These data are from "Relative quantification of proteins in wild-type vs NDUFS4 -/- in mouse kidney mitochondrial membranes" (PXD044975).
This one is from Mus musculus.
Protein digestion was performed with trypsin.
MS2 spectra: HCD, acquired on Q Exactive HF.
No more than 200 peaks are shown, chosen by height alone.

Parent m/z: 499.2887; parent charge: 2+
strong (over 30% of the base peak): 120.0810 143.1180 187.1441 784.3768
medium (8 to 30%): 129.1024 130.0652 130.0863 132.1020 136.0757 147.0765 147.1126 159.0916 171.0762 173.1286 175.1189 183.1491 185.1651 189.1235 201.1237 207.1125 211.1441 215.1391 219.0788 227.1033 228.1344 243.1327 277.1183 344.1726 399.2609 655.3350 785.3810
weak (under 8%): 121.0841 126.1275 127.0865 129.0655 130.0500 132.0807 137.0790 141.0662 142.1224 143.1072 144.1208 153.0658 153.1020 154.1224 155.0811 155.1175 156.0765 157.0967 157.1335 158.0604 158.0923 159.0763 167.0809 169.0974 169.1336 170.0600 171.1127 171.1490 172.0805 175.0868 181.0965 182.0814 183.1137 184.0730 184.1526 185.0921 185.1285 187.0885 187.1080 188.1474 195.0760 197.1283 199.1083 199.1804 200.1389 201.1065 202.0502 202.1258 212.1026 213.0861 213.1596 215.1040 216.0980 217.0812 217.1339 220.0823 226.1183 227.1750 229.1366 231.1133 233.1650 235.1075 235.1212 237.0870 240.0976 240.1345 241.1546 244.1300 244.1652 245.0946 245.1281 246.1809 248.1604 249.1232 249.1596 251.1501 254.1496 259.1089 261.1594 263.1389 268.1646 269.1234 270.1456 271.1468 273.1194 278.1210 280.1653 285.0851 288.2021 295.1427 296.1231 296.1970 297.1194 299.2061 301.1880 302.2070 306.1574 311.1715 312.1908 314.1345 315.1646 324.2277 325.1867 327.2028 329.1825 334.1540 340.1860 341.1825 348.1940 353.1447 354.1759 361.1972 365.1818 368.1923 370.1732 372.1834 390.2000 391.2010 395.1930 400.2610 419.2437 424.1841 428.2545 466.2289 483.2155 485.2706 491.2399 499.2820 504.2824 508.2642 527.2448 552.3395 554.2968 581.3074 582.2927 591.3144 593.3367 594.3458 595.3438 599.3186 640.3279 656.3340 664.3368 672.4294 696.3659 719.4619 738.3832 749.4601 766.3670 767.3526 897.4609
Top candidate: GGLVTGNPLGI
Confidence in the match: favoured
Observed mass: 996.563 Da
Peak annotations:
132.1020: y1
189.1235: y2
302.2070: y3
399.2609: y4
228.1344: b3
327.2028: b4
428.2545: b5
485.2706: b6
599.3186: b7
696.3659: b8
171.1127: y2-18
581.3074: b7-18
582.2927: b7-17
200.1389: a3
299.2061: a4
229.1366: b3+i
400.2610: y4+i